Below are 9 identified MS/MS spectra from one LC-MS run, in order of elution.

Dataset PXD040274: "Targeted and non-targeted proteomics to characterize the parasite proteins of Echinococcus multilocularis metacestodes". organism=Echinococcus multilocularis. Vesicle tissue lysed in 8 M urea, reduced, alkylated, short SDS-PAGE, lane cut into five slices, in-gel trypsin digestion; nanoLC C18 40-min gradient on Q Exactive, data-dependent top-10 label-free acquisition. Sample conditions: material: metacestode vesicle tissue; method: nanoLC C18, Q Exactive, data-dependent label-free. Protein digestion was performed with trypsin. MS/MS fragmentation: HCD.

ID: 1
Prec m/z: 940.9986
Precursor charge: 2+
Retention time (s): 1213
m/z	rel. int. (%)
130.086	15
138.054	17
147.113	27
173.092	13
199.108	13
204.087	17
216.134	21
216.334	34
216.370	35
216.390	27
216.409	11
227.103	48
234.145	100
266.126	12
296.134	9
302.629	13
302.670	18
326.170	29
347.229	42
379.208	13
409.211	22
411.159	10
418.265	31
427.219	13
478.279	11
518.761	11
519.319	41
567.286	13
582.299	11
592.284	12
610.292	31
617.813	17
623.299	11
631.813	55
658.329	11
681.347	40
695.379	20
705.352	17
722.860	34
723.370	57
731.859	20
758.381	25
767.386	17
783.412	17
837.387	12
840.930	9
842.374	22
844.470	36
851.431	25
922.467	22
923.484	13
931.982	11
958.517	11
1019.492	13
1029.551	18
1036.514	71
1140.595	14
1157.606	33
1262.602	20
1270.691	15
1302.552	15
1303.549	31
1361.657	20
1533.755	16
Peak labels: y1 +K (147.113); y2 +S (234.145); y3 +I (347.229); y4 +A (418.265); y5 +T (519.319); y8 +PEV (844.470); y9 +N (958.517); y10 +A (1029.551); y11 +Q (1157.606); y12 +I (1270.691); y15++ +GTH (783.412); y16++ +D (840.930); b6 (610.292); b7 +I (723.370); b8 +Q (851.431); b9 +A (922.467); b10 +N (1036.514); b10++ (518.761); b11++ +P (567.286); b12 +E (1262.602); b12++ (631.813); b13 +V (1361.657); b13++ (681.347); b14++ +T (731.859); b15 +A (1533.755); b15++ (767.386); y1-NH3 (130.086); y2-H2O (216.134); y11-NH3 (1140.595); y13-H2O++ (695.379); b6-H2O (592.284); b10-NH3 (1019.492); b12-NH3++ (623.299); b14-H2O++ (722.860); b15-H2O++ (758.381); a6 (582.299); precursor-NH3++ (931.982); internal TA (173.092); internal PE-CO (199.108); internal PE (227.103); internal GTH (296.134); internal PEV (326.170); internal HIQ (379.208); internal DGTH (411.159); internal PEVT (427.219)
Assignment: AKDGTHIQANPEVTAISK picked at isotope +1 - very high
PTMs: none | Bond coverage: 14 of 17 | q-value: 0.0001

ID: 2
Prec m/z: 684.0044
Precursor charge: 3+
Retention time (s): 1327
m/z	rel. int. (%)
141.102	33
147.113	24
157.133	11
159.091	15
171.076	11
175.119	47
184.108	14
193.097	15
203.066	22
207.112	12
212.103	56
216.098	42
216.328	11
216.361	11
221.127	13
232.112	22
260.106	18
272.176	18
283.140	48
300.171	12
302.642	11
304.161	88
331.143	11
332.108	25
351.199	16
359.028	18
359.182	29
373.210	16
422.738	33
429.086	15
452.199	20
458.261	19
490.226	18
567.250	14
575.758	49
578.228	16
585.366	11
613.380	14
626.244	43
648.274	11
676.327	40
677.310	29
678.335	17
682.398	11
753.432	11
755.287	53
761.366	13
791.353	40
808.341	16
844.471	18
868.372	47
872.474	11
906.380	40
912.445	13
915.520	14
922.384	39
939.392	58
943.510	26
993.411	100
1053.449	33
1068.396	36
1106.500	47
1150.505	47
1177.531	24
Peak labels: y1 +R (175.119); y2 +E (304.161); y4 +AD (490.226); y6 +SV (676.327); y7 +D (791.353); y8 +D (906.380); y9 +S (993.411); y10 +L (1106.500); y11 +A (1177.531); b5 (613.380); b7 +C(+57.02)V (872.474); b8 +A (943.510); b12-H2O++ (678.335); a8 (915.520); internal C(+57.02)VA (331.143)
Assignment: RKQTVC(+57.02)VALSDDSVADER picked at isotope +1 - very high
PTMs: carbamidomethylation on C6 | Bond coverage: 10 of 17 | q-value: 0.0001

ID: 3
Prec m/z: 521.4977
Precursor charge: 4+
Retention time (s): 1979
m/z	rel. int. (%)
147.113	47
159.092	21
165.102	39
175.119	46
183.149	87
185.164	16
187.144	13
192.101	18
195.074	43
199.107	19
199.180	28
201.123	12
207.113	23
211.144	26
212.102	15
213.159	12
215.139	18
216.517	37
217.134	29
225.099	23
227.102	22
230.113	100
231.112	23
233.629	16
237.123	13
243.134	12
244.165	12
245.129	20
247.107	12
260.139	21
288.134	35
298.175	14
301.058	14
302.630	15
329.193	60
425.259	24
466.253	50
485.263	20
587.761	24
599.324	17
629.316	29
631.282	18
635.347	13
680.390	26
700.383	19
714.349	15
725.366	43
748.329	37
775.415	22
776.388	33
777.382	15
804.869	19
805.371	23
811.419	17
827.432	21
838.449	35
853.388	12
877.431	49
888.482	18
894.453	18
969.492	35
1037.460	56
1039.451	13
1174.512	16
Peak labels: y1 +R (175.119); y3 +GP (329.193); y3++ (165.102); y4 +H (466.253); y4++ (233.629); y5 +Y (629.316); y6 +F (776.388); y7 +T (877.431); y8 +C(+57.02) (1037.460); y9 +H (1174.512); y9++ (587.761); y10++ +S (631.282); y12++ +SF (748.329); y13++ +L (804.869); y14++ +P (853.388); b2 +TQ (230.113); b2-H2O (212.102); internal PLS (298.175); y13++ isotope (805.371)
Assignment: TQFPLSFSHC(+57.02)TFYHGPR picked at isotope +1 - very high
PTMs: carbamidomethylation on C10 | Bond coverage: 13 of 16 | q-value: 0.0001

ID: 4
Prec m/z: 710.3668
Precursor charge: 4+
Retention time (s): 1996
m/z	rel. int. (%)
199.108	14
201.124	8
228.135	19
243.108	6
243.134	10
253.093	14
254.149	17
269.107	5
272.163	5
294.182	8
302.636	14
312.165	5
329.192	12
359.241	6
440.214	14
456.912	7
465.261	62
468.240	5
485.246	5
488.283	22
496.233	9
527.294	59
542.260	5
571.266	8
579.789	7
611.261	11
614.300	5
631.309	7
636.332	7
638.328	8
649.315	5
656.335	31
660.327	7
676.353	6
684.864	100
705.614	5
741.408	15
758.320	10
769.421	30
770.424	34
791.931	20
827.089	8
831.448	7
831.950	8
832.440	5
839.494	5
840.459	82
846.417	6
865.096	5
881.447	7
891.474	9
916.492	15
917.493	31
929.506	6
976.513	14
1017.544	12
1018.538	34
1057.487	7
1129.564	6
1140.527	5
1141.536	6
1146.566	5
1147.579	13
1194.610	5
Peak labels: y3 +AIR (359.241); y4 +E (488.283); y6 +GD (660.327); y8 +LR (929.506); y8++ (465.261); y10++ +ND (579.789); y11++ +I (636.332); y12++ +P (684.864); y12+++ (456.912); y13++ +I (741.408); y14++ +T (791.931); y15++ +P (840.459); y18++ +GNT (976.513); b3 +GGI (228.135); b5 +MH (496.233); b6 +D (611.261); b7 +F (758.320); b10 +KGN (1057.487); y12-NH3++ (676.353); y15-H2O++ (831.448); y15-NH3++ (831.950); b11-H2O (1140.527); b11-NH3++ (571.266); a5 (468.240); precursor-H2O++++ (705.614); internal TP (199.108); internal HD (253.093); internal MH (269.107); internal PIND (440.214); b11-H2O isotope (1141.536)
Assignment: GGIMHDFKGNTPTIPINDLRGDEAIR picked at isotope +1 - very high
PTMs: none | Bond coverage: 16 of 25 | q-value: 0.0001

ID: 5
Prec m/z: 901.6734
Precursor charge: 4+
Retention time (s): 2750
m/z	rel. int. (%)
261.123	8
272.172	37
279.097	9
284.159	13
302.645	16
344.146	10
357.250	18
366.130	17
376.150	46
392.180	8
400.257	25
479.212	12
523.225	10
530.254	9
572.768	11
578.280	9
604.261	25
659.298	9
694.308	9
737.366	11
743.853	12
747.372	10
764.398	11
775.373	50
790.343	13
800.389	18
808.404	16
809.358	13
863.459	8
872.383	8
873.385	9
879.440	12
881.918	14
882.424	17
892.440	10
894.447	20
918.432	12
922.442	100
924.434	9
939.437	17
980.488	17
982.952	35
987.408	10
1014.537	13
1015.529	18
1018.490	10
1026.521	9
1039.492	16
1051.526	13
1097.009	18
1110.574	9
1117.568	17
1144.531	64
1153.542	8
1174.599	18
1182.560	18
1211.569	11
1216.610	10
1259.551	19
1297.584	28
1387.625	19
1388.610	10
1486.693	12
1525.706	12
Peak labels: y2 +PR (272.172); y4 +EE (530.254); y5 +E (659.298); y6 +M (790.343); y7 +K (918.432); y9 +PE (1144.531); y9++ (572.768); y10 +D (1259.551); y11 +Q (1387.625); y11++ (694.308); y12 +V (1486.693); y12++ (743.853); y13++ +L (800.389); y14++ +Y (881.918); y15++ +D (939.437); y16++ +S (982.952); y17++ +L (1039.492); y18++ +D (1097.009); y19++ +L (1153.542); b6 (775.373); b7 +F (922.442); b9 +PY (1182.560); b10 +D (1297.584); b12 +LD (1525.706); a7 (894.447); internal PY (261.123); internal YD (279.097); internal DLD (344.146); internal SDY (366.130); internal PYD (376.150); internal YDL (392.180); internal LSDY (479.212); internal PYDLD (604.261); y14++ isotope (882.424)
Assignment: INDRFEFPYDLDLSDYLVQDPEKMEEEPR picked at isotope +1 - very high
PTMs: none | Bond coverage: 19 of 28 | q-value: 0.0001

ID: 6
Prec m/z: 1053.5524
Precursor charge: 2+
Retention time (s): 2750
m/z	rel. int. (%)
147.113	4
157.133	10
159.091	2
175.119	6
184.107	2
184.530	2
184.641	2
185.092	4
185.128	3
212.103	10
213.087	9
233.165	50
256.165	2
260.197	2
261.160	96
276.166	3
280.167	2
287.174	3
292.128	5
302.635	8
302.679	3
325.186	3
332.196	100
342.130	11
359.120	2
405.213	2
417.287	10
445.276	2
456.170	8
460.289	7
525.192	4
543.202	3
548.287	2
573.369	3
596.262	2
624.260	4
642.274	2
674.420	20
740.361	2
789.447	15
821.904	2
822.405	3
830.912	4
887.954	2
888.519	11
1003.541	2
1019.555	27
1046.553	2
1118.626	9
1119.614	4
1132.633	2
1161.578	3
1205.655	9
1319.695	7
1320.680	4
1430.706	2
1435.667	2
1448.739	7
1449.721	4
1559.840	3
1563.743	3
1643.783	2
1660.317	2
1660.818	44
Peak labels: y1 +R (175.119); y2 +T (276.166); y4 +AL (460.289); y5 +I (573.369); y6 +T (674.420); y7 +D (789.447); y8 +V (888.519); y9 +M (1019.555); y10 +V (1118.626); y11 +S (1205.655); y12 +N (1319.695); y13 +E (1448.739); y15 +PD (1660.818); y15++ (830.912); b2 +FI (261.160); b3 +A (332.196); b4 +I (445.276); y15-NH3 (1643.783); y15-H2O++ (821.904); y15-NH3++ (822.405); a2 (233.165); a4 (417.287); internal IA-CO (157.133); internal PD-CO (185.092); internal IA (185.128); internal PD (213.087); internal PDE (342.130); internal DEN (359.120); internal PDEN (456.170); internal PDENS (543.202); internal PDENSV (642.274)
Assignment: FIAIPDENSVMVDTIALTR picked at isotope +1 - very high
PTMs: none | Bond coverage: 15 of 18 | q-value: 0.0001

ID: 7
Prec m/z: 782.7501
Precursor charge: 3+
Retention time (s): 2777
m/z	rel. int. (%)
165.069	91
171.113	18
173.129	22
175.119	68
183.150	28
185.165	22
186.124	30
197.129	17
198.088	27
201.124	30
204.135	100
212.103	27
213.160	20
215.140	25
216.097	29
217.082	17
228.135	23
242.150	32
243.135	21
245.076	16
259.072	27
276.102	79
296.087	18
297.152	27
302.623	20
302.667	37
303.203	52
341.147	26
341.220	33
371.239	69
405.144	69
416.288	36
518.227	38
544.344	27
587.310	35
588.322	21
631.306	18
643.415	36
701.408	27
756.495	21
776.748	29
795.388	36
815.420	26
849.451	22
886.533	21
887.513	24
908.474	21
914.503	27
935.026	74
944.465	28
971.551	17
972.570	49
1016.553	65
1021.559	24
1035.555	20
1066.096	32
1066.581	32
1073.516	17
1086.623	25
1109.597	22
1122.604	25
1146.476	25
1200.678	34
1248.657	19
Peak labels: y2 +GK (204.135); y3 +V (303.203); y4 +L (416.288); y5 +Q (544.344); y6 +V (643.415); y7 +I (756.495); y9 +SE (972.570); y11 +DL (1200.678); y16++ (914.503); y18++ +EI (1035.555); b2 +M(+15.99)Q (276.102); b3 +E (405.144); b4 +I (518.227); b5 +L (631.306); y2-H2O (186.124); y15-NH3++ (849.451); b2-CH4SO (212.103); b2-NH3 (259.072); b3-CH4SO (341.147); precursor-NH3+++ (776.748); internal IVQ (341.220)
Assignment: M(+15.99)QEILQEEKDLSEIVQLVGK picked at isotope +1 - very high
PTMs: oxidation on M1 | Bond coverage: 12 of 19 | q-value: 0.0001

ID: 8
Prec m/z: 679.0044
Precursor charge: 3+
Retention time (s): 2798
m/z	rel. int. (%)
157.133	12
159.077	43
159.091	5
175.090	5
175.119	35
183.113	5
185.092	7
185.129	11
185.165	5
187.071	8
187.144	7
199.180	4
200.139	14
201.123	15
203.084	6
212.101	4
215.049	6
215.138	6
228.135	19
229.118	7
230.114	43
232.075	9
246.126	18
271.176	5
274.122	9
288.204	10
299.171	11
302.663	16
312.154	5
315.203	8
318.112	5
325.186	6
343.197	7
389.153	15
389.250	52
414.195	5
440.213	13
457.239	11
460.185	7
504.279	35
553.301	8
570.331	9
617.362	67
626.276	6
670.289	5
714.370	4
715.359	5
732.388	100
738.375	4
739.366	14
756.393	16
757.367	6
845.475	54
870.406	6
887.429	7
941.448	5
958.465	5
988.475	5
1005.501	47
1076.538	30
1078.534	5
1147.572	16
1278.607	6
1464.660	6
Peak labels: y1 +R (175.119); y2 +L (288.204); y3 +T (389.250); y4 +D (504.279); y5 +L (617.362); y6 +D (732.388); y7 +L (845.475); y8 +C(+57.02) (1005.501); y9 +A (1076.538); y10 +A (1147.572); y11 +M (1278.607); b2 +SA (159.077); b3 +A (230.114); b4 +I (343.197); b5 +N (457.239); b6 +L (570.331); b8 +GE (756.393); b9 +M (887.429); b10 +A (958.465); y2-NH3 (271.176); y6-H2O (714.370); y6-NH3 (715.359); y8-NH3 (988.475); b3-H2O (212.101); b4-H2O (325.186); b5-NH3 (440.213); b6-NH3 (553.301); b8-H2O (738.375); b8-NH3 (739.366); b9-NH3 (870.406); b10-NH3 (941.448); a4 (315.203); internal AI-CO (157.133); internal MA-CO (175.090); internal AI (185.129); internal GE (187.071); internal TL-CO (187.144); internal IN-CO (200.139); internal LD-CO (201.123); internal MA (203.084); internal TL (215.138); internal IN (228.135); internal LD (229.118); internal AC(+57.02) (232.075); internal C(+57.02)L-CO (246.126); internal C(+57.02)L (274.122); internal AIN (299.171); internal GEM (318.112); internal NLGE (414.195); internal AC(+57.02)LD (460.185)
Assignment: SAAINLGEMAAC(+57.02)LDLDTLR picked at isotope +1 - very high
PTMs: carbamidomethylation on C12 | Bond coverage: 16 of 18 | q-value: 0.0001

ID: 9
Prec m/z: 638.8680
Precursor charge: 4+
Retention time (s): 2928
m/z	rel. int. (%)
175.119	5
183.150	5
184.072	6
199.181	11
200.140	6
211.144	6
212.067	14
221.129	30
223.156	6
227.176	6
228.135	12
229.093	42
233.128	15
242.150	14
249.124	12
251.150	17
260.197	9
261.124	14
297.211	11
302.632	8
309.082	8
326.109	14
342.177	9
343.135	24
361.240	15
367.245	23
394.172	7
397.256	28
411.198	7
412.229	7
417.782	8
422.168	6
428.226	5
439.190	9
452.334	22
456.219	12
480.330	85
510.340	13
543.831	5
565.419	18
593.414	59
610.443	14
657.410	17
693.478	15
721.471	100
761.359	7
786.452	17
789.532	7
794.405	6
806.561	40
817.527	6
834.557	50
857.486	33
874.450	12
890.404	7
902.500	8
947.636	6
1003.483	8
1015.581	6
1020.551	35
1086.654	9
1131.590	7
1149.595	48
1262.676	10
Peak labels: y2 +LK (260.197); y3 +H (397.256); y4 +L (510.340); y5 +F (657.410); y6 +E (786.452); y7 +A (857.486); y8 +Y (1020.551); y9 +E (1149.595); y10 +I (1262.676); b3 +RPL (367.245); b4 +I (480.330); b5 +L (593.414); b5++ (297.211); b6 +Q (721.471); b6++ (361.240); b7 +L (834.557); b7++ (417.782); b8 +I (947.636); y9-H2O (1131.590); b3-H2O++ (175.119); b7-NH3 (817.527); a4 (452.334); a5 (565.419); a6 (693.478); a7 (806.561); internal PL-CO (183.150); internal LI-CO (199.181); internal IN-CO (200.140); internal PL (211.144); internal LH-CO (223.156); internal LI (227.176); internal IN (228.135); internal NN (229.093); internal LQ (242.150); internal LH (251.150); internal INN (342.177); internal NNN (343.135); internal INNN (456.219)
Assignment: RPLILQLINNNIEYAEFLHLK picked at isotope +1 - high
PTMs: none | Bond coverage: 15 of 20 | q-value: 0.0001